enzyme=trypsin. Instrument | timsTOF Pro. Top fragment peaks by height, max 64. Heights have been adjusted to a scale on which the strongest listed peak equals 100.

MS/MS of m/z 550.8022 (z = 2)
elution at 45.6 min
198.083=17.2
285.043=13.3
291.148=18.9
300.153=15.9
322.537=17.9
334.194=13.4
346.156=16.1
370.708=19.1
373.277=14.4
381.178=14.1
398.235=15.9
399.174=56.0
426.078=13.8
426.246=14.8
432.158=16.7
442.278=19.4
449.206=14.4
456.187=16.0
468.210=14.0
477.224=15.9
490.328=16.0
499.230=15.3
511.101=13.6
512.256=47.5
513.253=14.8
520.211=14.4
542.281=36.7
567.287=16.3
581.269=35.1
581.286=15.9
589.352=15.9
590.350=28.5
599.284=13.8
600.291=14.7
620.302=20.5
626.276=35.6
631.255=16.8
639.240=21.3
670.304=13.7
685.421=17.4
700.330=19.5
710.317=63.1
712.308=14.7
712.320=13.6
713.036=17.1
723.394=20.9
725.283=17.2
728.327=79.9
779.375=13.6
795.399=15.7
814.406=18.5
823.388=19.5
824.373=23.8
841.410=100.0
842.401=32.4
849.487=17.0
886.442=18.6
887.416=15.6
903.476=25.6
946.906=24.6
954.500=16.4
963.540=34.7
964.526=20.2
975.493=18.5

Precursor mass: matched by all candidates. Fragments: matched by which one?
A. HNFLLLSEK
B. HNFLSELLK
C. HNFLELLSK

B, which is HNFLSELLK.

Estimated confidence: secure, 99%
Identified fragments: 841.41 -> b7, 728.33 -> b6, 710.32 -> b6-H2O, 399.17 -> b3, 512.26 -> b4, 963.54 -> y8, 700.33 -> a6, 954.50 -> b8, 589.35 -> y5, 373.28 -> y3, 599.28 -> b5